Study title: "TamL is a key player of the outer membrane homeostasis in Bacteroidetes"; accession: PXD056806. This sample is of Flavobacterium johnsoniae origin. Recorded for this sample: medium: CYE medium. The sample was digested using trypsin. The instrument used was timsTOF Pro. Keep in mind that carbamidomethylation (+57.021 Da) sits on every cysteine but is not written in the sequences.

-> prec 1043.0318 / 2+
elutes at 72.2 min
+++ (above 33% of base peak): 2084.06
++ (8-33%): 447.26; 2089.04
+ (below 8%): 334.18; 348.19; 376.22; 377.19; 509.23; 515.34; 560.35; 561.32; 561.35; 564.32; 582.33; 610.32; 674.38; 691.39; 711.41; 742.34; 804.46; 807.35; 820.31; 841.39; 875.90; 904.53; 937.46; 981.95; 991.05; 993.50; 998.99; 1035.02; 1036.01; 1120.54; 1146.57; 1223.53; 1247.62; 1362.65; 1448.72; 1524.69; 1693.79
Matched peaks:
691.39 y6
804.46 y7 +L
1362.65 y12
993.50 y17^2
376.22 b3 +VIY
447.26 b4 +A
560.35 b5 +I
1693.79 b15-H2O
First choice: VIYAIYNDDDVLMN(deam)AVKK
Match confidence: very low
Neutral mass: 2084.049 Da